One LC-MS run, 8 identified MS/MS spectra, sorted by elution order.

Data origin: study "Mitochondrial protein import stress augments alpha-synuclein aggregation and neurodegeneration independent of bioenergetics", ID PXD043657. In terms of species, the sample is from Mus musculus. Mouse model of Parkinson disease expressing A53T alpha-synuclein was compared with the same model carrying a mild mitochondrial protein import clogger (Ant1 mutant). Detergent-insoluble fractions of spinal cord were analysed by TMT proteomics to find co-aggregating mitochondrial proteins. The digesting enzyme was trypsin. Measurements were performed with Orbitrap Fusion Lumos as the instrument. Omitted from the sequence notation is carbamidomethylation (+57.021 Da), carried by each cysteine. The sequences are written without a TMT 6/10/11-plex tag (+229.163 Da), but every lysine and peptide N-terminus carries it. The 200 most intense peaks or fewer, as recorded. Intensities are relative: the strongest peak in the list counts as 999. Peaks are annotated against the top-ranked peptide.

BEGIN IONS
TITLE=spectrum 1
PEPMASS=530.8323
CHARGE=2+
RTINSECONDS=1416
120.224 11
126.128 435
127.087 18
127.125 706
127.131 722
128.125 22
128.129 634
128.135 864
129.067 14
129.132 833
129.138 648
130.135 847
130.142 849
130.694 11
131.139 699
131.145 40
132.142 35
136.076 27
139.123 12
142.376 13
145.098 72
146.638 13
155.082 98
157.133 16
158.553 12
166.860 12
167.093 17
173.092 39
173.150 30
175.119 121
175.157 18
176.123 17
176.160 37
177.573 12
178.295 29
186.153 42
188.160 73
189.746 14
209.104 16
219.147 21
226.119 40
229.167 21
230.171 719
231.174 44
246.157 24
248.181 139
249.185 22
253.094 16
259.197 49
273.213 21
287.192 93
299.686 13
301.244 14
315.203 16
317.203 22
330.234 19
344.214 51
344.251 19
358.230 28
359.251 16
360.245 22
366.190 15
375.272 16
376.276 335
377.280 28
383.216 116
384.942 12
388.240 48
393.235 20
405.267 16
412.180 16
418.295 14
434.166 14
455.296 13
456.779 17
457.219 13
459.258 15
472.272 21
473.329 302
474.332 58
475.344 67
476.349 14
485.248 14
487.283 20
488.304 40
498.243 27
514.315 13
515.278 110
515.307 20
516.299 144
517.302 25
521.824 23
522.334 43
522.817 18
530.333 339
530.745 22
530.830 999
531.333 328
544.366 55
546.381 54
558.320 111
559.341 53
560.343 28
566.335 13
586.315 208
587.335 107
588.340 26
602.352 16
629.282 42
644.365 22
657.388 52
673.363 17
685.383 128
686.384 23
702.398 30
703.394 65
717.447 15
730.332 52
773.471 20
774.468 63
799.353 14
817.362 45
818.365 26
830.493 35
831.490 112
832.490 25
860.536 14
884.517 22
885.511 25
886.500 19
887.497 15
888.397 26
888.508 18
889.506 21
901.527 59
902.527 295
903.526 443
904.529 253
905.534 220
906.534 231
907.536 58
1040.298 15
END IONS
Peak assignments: 530.830 is precursor^2+, 128.135 is reporter ion, 130.142 is reporter ion, 130.135 is reporter ion, 129.132 is reporter ion, 127.131 is reporter ion, 230.171 is whole tag, 127.125 is reporter ion, 131.139 is reporter ion, 129.138 is reporter ion, 128.129 is reporter ion, 126.128 is reporter ion, 376.276 is y1, 531.333 is precursor^2+ 13C, 586.315 is b5, 685.383 is b6, 558.320 is a5, 515.278 is b4, 287.192 is b1, 475.344 is y2, 774.468 is y6, 546.381 is y3, 657.388 is a6, 344.214 is b2, 259.197 is a1, 231.174 is whole tag 13C, 131.145 is reporter ion, 132.142 is reporter ion 13C, 377.280 is y1 13C, 521.824 is precursor-H2O^2+, 686.384 is b6 13C, 128.125 is reporter ion, 487.283 is a4, 359.251 is y1-NH3, 717.447 is y5, 476.349 is y2 13C
ID: GGGNAVK
Est. probability: 0.95

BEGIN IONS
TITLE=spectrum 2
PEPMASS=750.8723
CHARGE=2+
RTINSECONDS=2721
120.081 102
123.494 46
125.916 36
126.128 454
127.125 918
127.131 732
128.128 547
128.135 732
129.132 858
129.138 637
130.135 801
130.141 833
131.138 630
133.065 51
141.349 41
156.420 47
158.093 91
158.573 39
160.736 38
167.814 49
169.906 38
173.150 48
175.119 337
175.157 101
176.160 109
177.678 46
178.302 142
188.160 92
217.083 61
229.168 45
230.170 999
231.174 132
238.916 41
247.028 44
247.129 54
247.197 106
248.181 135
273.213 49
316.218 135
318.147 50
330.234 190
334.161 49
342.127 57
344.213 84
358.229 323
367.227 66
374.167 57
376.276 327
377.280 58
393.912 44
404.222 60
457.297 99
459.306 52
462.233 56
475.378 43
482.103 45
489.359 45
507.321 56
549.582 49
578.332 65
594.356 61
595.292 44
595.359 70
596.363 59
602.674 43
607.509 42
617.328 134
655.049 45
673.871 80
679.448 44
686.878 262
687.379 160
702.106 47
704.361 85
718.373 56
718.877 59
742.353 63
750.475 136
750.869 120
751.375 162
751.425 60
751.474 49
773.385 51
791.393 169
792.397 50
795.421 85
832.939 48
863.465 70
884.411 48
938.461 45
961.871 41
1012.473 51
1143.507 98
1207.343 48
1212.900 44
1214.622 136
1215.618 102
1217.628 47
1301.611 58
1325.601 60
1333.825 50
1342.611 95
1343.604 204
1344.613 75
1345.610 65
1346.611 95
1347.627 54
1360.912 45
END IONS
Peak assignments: 230.170 is whole tag, 127.125 is reporter ion, 129.132 is reporter ion, 130.141 is reporter ion, 130.135 is reporter ion, 127.131 is reporter ion, 128.135 is reporter ion, 129.138 is reporter ion, 131.138 is reporter ion, 128.128 is reporter ion, 126.128 is reporter ion, 175.119 is y1, 358.229 is b1, 330.234 is a1, 791.393 is b5, 751.375 is precursor^2+ 13C, 617.328 is b3, 231.174 is whole tag 13C, 750.869 is precursor^2+, 120.081 is imm. F, 1143.507 is y10, 158.093 is y1-NH3, 704.361 is b4, 742.353 is precursor-NH3^2+, 374.167 is y3-NH3, 462.233 is y4, 773.385 is b5-H2O, 1012.473 is y9, 792.397 is b5 13C, 884.411 is y8, 938.461 is b6
ID: QMQSSFTASER
Est. probability: 0.99

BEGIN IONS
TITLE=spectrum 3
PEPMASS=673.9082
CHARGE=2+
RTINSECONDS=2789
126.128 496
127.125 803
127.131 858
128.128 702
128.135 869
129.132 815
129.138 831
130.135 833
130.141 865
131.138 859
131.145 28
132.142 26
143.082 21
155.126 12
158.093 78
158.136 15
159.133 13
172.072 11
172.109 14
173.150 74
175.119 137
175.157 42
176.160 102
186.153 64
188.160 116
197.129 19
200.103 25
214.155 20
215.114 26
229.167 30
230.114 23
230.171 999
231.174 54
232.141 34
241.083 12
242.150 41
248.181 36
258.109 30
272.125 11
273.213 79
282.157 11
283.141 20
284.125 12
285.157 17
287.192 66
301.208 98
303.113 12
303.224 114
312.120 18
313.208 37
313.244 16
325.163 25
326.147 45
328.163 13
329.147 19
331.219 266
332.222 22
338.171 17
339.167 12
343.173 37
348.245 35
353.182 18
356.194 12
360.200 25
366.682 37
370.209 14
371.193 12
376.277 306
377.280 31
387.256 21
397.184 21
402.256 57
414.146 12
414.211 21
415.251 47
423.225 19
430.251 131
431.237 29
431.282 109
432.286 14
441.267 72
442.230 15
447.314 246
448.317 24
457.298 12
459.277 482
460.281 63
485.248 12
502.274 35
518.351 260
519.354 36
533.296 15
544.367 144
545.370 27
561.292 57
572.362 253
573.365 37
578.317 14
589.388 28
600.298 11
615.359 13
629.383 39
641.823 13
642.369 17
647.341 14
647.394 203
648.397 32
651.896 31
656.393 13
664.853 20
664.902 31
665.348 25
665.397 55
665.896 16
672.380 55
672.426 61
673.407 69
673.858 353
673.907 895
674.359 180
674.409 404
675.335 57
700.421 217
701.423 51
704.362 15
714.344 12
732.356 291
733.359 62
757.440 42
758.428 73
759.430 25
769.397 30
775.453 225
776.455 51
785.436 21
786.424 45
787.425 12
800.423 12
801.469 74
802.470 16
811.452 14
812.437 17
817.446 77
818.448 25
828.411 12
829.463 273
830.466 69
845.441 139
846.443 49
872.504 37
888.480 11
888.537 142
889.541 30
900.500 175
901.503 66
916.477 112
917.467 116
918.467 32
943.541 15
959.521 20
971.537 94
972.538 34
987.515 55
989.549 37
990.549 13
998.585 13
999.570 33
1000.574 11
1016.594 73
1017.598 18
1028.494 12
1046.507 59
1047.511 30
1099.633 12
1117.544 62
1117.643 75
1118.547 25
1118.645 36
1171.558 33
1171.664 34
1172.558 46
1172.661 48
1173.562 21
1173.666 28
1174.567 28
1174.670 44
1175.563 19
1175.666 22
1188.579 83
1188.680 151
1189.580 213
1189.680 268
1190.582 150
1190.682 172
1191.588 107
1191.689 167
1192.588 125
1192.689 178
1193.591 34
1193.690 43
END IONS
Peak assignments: 230.171 is whole tag, 673.907 is precursor^2+, 128.135 is reporter ion, 130.141 is reporter ion, 131.138 is reporter ion, 127.131 is reporter ion, 130.135 is reporter ion, 129.138 is reporter ion, 129.132 is reporter ion, 127.125 is reporter ion, 128.128 is reporter ion, 126.128 is reporter ion, 459.277 is b2, 674.409 is precursor^2+ 13C, 376.277 is y1, 829.463 is b5, 331.219 is b1, 518.351 is y3, 572.362 is b3, 447.314 is y2, 775.453 is y5, 700.421 is b4, 647.394 is y4, 900.500 is b6, 544.367 is a3, 888.537 is y6, 303.224 is a1, 431.282 is a2, 971.537 is b7, 801.469 is a5, 758.428 is y5-NH3, 1016.594 is y7, 441.267 is b2-H2O, 830.466 is b5 13C, 901.503 is b6 13C, 460.281 is b2 13C, 672.426 is a4, 665.397 is precursor-NH3^2+, 231.174 is whole tag 13C, 776.455 is y5 13C, 701.423 is b4 13C, 757.440 is y5-H2O, 242.150 is internal QI, 629.383 is y4-H2O, 872.504 is a6, 573.365 is b3 13C, 519.354 is y3 13C, 972.538 is b7 13C, 999.570 is y7-NH3, 648.397 is y4 13C, 664.902 is precursor-H2O^2+, 377.280 is y1 13C, 889.541 is y6 13C, 258.109 is internal QE, 131.145 is reporter ion, 545.370 is a3 13C, 132.142 is reporter ion 13C, 759.430 is y5-NH3 13C, 448.317 is y2 13C, 230.114 is internal QE-CO, 332.222 is b1 13C, 143.082 is internal AA, 214.155 is internal QI-CO, 329.147 is internal QEA, 353.182 is internal IQE-H2O, 1017.598 is y7 13C, 812.437 is b5-NH3, 802.470 is a5 13C, 665.896 is precursor-NH3^2+ 13C, 943.541 is a7, 442.230 is internal IQEA, 811.452 is b5-H2O, 370.209 is internal QIQ, 432.286 is a2 13C, 998.585 is y7-H2O, 371.193 is internal IQE, 272.125 is internal EAA, 1000.574 is y7-NH3 13C
ID: TQIQEAAK
Est. probability: 0.99
Further peaks fit a co-eluting peptide: AEMNGLAAQGR [z=2] - 175.119 is y1, 232.141 is y2, 360.200 is y3, 430.251 is b2, 431.237 is y4, 502.274 is y5, 561.292 is b3, 615.359 is y6, 672.380 is y7, 675.335 is b4, 732.356 is b5, 786.424 is y8, 845.441 is b6, 916.477 is b7, 917.467 is y9, 987.515 is b8, 1046.507 is y10

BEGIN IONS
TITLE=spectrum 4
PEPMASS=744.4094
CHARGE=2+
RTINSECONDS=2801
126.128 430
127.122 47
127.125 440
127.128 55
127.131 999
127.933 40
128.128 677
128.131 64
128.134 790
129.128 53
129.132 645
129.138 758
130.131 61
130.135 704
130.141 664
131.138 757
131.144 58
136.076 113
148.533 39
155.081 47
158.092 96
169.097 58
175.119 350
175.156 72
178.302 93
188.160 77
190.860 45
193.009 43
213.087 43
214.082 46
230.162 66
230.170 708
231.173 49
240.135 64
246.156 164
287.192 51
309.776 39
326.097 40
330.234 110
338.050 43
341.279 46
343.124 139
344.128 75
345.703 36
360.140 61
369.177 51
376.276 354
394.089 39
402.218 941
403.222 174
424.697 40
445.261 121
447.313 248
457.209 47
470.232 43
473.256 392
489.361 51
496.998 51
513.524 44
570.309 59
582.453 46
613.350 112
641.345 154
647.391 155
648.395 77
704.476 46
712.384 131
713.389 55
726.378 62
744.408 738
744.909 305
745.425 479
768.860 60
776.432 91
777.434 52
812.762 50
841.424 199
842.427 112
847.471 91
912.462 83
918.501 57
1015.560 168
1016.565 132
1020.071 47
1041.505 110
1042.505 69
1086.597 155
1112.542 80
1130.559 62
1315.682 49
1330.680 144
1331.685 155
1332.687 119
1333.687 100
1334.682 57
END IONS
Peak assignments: 127.131 is reporter ion, 402.218 is b2, 128.134 is reporter ion, 129.138 is reporter ion, 131.138 is reporter ion, 744.408 is precursor^2+, 230.170 is whole tag, 130.135 is reporter ion, 128.128 is reporter ion, 130.141 is reporter ion, 129.132 is reporter ion, 127.125 is reporter ion, 126.128 is reporter ion, 473.256 is b3, 376.276 is y1, 744.909 is precursor^2+ 13C, 447.313 is y2, 841.424 is b7, 403.222 is b2 13C, 1015.560 is y8, 647.391 is y4, 1086.597 is y9, 641.345 is b5, 1016.565 is y8 13C, 712.384 is b6, 445.261 is a3, 613.350 is a5, 842.427 is b7 13C, 1041.505 is b9, 847.471 is y6, 776.432 is y5, 912.462 is b8, 1112.542 is b10, 648.395 is y4 13C, 1042.505 is b9 13C, 128.131 is reporter ion, 240.135 is internal APA, 130.131 is reporter ion, 570.309 is b4, 169.097 is internal AP, 131.144 is reporter ion, 918.501 is y7, 713.389 is b6 13C, 127.128 is reporter ion, 129.128 is reporter ion, 777.434 is y5 13C, 287.192 is b1, 369.177 is internal PAAE, 231.173 is whole tag 13C, 127.122 is reporter ion
ID: GDAPAAEAEAK
Est. probability: 0.99

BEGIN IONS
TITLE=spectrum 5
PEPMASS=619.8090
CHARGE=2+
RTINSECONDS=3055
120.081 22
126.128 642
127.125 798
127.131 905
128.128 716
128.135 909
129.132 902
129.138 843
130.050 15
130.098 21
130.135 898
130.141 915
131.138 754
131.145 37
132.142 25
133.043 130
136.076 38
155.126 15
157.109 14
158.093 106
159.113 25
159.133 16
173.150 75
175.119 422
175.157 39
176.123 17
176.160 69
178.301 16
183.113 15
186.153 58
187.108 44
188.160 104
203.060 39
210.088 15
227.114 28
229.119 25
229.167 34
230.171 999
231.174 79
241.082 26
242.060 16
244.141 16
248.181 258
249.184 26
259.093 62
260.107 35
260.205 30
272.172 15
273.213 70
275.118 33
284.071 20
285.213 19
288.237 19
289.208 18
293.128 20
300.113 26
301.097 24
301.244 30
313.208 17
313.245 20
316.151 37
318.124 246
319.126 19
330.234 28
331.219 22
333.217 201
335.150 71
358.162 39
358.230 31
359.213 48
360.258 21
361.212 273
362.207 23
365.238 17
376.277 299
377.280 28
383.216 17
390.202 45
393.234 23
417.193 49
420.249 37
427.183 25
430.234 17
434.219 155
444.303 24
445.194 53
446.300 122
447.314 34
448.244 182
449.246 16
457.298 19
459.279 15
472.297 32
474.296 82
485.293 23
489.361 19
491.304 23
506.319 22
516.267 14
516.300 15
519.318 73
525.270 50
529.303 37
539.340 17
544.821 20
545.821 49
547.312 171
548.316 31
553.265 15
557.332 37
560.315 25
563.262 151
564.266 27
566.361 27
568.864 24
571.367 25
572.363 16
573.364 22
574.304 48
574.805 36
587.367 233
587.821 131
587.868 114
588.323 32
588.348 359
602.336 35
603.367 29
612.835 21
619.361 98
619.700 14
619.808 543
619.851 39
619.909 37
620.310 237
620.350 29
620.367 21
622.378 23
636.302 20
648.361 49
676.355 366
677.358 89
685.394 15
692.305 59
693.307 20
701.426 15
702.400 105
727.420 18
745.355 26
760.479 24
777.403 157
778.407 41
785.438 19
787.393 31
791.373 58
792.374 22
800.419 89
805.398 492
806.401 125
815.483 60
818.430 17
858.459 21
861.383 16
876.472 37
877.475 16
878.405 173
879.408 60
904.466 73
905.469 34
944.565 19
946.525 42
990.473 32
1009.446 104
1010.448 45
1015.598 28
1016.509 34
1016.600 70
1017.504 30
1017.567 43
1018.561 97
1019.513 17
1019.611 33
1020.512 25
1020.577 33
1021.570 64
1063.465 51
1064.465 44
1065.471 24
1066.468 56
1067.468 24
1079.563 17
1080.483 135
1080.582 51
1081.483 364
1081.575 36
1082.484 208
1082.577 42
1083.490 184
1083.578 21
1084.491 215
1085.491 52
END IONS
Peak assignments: 230.171 is whole tag, 130.141 is reporter ion, 128.135 is reporter ion, 127.131 is reporter ion, 129.132 is reporter ion, 130.135 is reporter ion, 129.138 is reporter ion, 127.125 is reporter ion, 131.138 is reporter ion, 128.128 is reporter ion, 126.128 is reporter ion, 619.808 is precursor^2+, 805.398 is b5, 175.119 is y1, 676.355 is b4, 361.212 is b1, 318.124 is y2-NH3, 620.310 is precursor^2+ 13C, 333.217 is a1, 448.244 is b2, 878.405 is y7, 547.312 is b3, 777.403 is a5, 434.219 is y3, 563.262 is y4, 133.043 is imm. C(cam), 806.401 is b5 13C, 158.093 is y1-NH3, 677.358 is b4 13C, 231.174 is whole tag 13C, 904.466 is b6, 519.318 is a3, 335.150 is y2, 879.408 is y7 13C, 692.305 is y5, 791.373 is y6, 445.194 is internal SVEE, 417.193 is y3-NH3, 648.361 is a4, 778.407 is a5 13C, 358.162 is internal VEE, 131.145 is reporter ion, 529.303 is b3-H2O, 876.472 is a6, 420.249 is a2, 316.151 is internal SVE, 905.469 is b6 13C, 787.393 is b5-H2O, 548.316 is b3 13C, 564.266 is y4 13C, 132.142 is reporter ion 13C, 792.374 is y6 13C, 693.307 is y5 13C, 319.126 is y2-NH3 13C, 176.123 is y1 13C, 430.234 is b2-H2O, 877.475 is a6 13C, 449.246 is b2 13C, 861.383 is y7-NH3, 157.109 is y1-H2O
ID: MSVEEVCR
Est. probability: 0.99

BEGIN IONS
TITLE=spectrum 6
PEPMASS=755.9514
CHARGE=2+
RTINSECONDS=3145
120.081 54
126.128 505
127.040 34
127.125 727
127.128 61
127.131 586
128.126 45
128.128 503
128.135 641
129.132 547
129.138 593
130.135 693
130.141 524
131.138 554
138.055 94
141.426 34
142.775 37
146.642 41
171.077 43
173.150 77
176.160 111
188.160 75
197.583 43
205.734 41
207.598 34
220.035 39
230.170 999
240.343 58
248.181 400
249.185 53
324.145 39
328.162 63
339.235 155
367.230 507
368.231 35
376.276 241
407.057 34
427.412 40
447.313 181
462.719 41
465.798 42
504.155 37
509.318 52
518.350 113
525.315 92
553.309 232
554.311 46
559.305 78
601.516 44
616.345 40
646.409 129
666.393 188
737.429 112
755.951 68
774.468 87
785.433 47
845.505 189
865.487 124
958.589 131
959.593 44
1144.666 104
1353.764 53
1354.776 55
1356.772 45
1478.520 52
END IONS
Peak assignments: 230.170 is whole tag, 127.125 is reporter ion, 130.135 is reporter ion, 128.135 is reporter ion, 129.138 is reporter ion, 127.131 is reporter ion, 131.138 is reporter ion, 129.132 is reporter ion, 130.141 is reporter ion, 367.230 is b1, 126.128 is reporter ion, 128.128 is reporter ion, 376.276 is y1, 553.309 is b2, 845.505 is y6, 666.393 is b3, 447.313 is y2, 339.235 is a1, 958.589 is y7, 646.409 is y4, 865.487 is b5, 518.350 is y3, 737.429 is b4, 1144.666 is y8, 525.315 is a2, 774.468 is y5, 559.305 is b8-H2O^2+, 755.951 is precursor^2+, 328.162 is internal AQQ, 127.128 is reporter ion, 554.311 is b2 13C, 128.126 is reporter ion, 959.593 is y7 13C, 368.231 is b1 13C
ID: HWLAQQAAK
Est. probability: 0.99

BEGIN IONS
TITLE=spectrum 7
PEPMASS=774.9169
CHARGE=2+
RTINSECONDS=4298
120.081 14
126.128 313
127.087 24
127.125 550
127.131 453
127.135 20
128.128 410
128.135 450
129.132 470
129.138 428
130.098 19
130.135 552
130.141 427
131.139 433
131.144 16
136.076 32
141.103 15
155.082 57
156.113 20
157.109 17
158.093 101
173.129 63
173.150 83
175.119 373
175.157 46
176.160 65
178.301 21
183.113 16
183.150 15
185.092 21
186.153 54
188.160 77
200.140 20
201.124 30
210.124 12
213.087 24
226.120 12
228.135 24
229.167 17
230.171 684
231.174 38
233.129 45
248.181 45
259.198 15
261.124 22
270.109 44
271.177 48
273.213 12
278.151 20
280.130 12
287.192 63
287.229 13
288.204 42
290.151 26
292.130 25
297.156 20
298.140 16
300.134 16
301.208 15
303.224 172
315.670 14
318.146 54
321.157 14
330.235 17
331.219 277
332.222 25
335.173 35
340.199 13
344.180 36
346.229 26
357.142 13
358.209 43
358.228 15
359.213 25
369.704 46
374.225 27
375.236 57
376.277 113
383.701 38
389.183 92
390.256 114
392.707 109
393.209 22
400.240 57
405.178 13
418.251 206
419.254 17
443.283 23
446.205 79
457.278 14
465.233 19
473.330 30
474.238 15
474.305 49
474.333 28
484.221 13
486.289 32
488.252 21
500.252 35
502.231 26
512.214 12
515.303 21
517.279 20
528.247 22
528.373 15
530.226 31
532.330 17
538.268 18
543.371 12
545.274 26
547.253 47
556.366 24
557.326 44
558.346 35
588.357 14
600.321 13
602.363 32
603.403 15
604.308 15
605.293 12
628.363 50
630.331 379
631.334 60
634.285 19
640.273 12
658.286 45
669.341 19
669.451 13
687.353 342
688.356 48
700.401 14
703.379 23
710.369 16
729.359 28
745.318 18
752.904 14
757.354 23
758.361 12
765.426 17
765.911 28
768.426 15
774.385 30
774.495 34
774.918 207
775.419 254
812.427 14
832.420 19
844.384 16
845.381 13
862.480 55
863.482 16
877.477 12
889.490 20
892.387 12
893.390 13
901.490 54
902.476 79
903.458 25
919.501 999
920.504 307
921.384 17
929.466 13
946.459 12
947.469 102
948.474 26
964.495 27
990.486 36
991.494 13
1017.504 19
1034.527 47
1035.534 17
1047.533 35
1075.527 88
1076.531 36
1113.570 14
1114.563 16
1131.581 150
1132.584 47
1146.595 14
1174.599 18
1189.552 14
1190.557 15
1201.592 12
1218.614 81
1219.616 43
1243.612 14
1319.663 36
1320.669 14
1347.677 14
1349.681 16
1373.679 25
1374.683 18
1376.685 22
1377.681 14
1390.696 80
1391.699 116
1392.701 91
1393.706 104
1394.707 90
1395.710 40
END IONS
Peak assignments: 919.501 is y8, 230.171 is whole tag, 130.135 is reporter ion, 127.125 is reporter ion, 129.132 is reporter ion, 127.131 is reporter ion, 128.135 is reporter ion, 131.139 is reporter ion, 129.138 is reporter ion, 130.141 is reporter ion, 128.128 is reporter ion, 630.331 is b4, 175.119 is y1, 687.353 is b5, 126.128 is reporter ion, 920.504 is y8 13C, 331.219 is b1, 775.419 is precursor^2+ 13C, 774.918 is precursor^2+, 418.251 is b2, 303.224 is a1, 1131.581 is y10, 390.256 is a2, 947.469 is b7, 158.093 is y1-NH3, 389.183 is internal PYQ, 1075.527 is b8, 1218.614 is y11, 902.476 is y8-NH3, 446.205 is internal GPYQ, 173.129 is internal SL-CO, 631.334 is b4 13C, 375.236 is y3, 400.240 is b2-H2O, 155.082 is internal GP, 862.480 is y7, 901.490 is y8-H2O, 318.146 is internal GPY, 474.305 is y4, 271.177 is y2-NH3, 688.356 is b5 13C, 1132.584 is y10 13C, 1034.527 is y9, 233.129 is internal PY-CO, 658.286 is internal PDGPYQ, 270.109 is internal PDG, 358.209 is y3-NH3, 1219.616 is y11 13C, 288.204 is y2, 231.174 is whole tag 13C, 1076.531 is b8 13C, 1047.533 is a8, 602.363 is y5, 136.076 is imm. Y, 530.226 is internal PDGPY, 201.124 is internal SL, 765.911 is precursor-H2O^2+, 948.474 is b7 13C, 332.222 is b1 13C, 292.130 is internal YQ, 213.087 is internal PD, 228.135 is internal QV, 127.087 is internal GP-CO, 261.124 is internal PY, 515.303 is b3, 185.092 is internal SP, 488.252 is internal PYQV, 200.140 is internal QV-CO, 127.135 is reporter ion, 669.341 is b5-H2O, 1017.504 is y9-NH3, 1174.599 is b9, 157.109 is y1-H2O, 1035.534 is y9 13C, 419.254 is b2 13C, 765.426 is y6, 1114.563 is y10-NH3, 131.144 is reporter ion, 183.113 is internal SL-H2O, 863.482 is y7 13C, 1146.595 is a9, 1243.612 is b10-H2O, 457.278 is y4-NH3, 1113.570 is y10-H2O, 357.142 is internal SPDG, 929.466 is b7-H2O, 1201.592 is y11-NH3
ID: TSPDGPYQVSLR
Est. probability: 0.99

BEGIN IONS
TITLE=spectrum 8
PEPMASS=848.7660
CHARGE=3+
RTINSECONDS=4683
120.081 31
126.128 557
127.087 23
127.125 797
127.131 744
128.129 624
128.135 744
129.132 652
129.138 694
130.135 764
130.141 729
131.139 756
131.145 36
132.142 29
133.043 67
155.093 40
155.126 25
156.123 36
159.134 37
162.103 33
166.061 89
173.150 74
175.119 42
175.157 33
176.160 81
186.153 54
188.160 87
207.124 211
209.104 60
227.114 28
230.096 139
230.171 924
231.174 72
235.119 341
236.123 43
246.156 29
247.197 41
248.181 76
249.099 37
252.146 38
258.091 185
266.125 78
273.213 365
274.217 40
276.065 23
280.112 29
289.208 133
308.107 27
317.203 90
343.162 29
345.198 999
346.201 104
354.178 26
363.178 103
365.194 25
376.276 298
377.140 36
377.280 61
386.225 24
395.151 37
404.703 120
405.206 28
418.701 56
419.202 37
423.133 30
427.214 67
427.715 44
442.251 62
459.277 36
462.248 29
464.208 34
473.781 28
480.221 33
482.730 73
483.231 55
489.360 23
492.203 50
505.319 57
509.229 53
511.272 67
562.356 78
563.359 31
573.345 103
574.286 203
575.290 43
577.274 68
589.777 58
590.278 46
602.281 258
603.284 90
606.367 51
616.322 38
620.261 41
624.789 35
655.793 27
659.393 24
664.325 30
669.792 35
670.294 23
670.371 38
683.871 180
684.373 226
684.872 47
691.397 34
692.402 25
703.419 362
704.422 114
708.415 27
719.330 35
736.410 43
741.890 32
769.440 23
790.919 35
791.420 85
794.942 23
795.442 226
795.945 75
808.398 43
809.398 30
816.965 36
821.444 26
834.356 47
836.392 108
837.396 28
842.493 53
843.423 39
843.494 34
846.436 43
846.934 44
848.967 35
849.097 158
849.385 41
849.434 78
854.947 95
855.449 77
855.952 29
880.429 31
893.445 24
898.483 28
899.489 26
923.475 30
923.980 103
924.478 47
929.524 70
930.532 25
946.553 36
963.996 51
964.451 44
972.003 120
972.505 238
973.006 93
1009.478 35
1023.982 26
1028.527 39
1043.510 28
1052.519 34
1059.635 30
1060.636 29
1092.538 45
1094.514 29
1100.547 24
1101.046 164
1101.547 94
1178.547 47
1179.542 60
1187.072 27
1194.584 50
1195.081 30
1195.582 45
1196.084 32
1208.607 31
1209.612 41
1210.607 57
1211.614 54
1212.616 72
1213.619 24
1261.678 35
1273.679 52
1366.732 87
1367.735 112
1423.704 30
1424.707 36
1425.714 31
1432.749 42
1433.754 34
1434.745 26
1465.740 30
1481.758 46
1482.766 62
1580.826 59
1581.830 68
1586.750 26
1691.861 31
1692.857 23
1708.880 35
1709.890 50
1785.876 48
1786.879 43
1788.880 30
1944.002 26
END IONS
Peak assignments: 345.198 is b1, 230.171 is whole tag, 127.125 is reporter ion, 130.135 is reporter ion, 131.139 is reporter ion, 127.131 is reporter ion, 128.135 is reporter ion, 130.141 is reporter ion, 129.138 is reporter ion, 129.132 is reporter ion, 128.129 is reporter ion, 126.128 is reporter ion, 703.419 is y4, 376.276 is y1, 602.281 is b3, 972.505 is y14^2+ 13C, 684.373 is y9^2+ 13C, 574.286 is a3, 683.871 is y9^2+, 972.003 is y14^2+, 704.422 is y4 13C, 1367.735 is y9 13C, 836.392 is b5, 346.201 is b1 13C, 363.178 is internal PHQ, 854.947 is y12^2+, 973.006 is y14^2+ 13C2, 317.203 is a1, 603.284 is b3 13C, 1366.732 is y9, 855.449 is y12^2+ 13C, 482.730 is b6^2+, 231.174 is whole tag 13C, 929.524 is y6-NH3, 577.274 is internal PHQVD, 1581.830 is y11 13C, 133.043 is imm. C(cam), 442.251 is b2, 1482.766 is y10 13C, 377.280 is y1 13C, 1179.542 is b8 13C, 1580.826 is y11, 589.777 is b8^2+, 505.319 is y2, 418.701 is b5^2+, 483.231 is b6^2+ 13C, 842.493 is y5-NH3, 606.367 is y3, 1709.890 is y12 13C, 492.203 is internal PCPH, 1178.547 is b8, 684.872 is y9^2+ 13C2, 590.278 is b8^2+ 13C, 1481.758 is y10, 964.451 is b6, 846.934 is y12-NH3^2+ 13C, 846.436 is y12-NH3^2+, 808.398 is a5, 575.290 is a3 13C, 620.261 is internal PCPHQ, 419.202 is b5^2+ 13C, 395.151 is internal CPH, 131.145 is reporter ion, 946.553 is y6, 790.919 is y11^2+, 1708.880 is y12, 719.330 is internal PCPHQV, 669.792 is b9^2+, 843.494 is y5-NH3 13C, 480.221 is internal HQVD, 120.081 is imm. F, 1691.861 is y12-NH3, 923.475 is y13^2+, 1059.635 is y7, 423.133 is internal DCF, 809.398 is a5 13C, 132.142 is reporter ion 13C, 343.162 is internal QVD, 462.248 is internal PHQV, 855.952 is y12^2+ 13C2, 1060.636 is y7 13C, 473.781 is y6^2+, 1043.510 is y15-NH3^2+, 837.396 is b5 13C, 930.532 is y6-NH3 13C, 365.194 is internal HQV, 1100.547 is y16^2+, 670.294 is b9^2+ 13C, 1692.857 is y12-NH3 13C
ID: DPCPHQVDCFLSRPTEK
Est. probability: 0.99